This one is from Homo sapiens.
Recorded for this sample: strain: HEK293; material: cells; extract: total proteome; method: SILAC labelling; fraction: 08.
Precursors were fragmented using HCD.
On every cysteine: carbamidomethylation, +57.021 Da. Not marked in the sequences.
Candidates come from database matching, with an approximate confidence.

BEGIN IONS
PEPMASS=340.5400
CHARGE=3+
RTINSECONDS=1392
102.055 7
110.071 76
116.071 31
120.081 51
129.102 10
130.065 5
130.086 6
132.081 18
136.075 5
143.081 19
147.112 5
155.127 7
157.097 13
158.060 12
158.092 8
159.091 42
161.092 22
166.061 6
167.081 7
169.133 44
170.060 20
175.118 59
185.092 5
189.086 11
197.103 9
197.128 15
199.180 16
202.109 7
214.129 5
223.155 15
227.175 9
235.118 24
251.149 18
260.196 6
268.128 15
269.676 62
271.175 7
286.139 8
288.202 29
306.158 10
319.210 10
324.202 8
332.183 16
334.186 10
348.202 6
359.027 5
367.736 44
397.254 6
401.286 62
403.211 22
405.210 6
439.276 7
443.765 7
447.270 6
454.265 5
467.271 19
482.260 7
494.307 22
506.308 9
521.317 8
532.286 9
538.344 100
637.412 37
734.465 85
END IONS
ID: PSTPVHILR
Match probability: 0.90
PTMs: none | Theoretical neutral mass: 1018.5924 Da | Precursor error: +5.7 ppm | Backbone bonds with an ion: 7 of 8 | Taxon: Homo sapiens
Identified fragments: 110.07 immonium H, 157.10 a(2), 158.09 y(1)-NH3, 161.09 int. ST-CO, 167.08 b(2)-H2O, 169.13 int. PV-CO, 175.12 y(1), 185.09 b(2), 189.09 int. ST, 197.13 int. PV, 199.18 int. IL-CO, 223.16 int. HI-CO, 227.18 int. IL, 251.15 int. HI, 268.13 b(3)-H2O, 269.68 y(4)(2+), 271.18 y(2)-NH3, 286.14 b(3), 288.20 y(2), 319.21 y(5)(2+), 334.19 int. PVH, 367.74 y(6)(2+), 401.29 y(3), 447.27 int. PVHI, 454.27 a(5), 482.26 b(5), 521.32 y(4)-NH3, 538.34 y(4), 637.41 y(5), 734.47 y(6)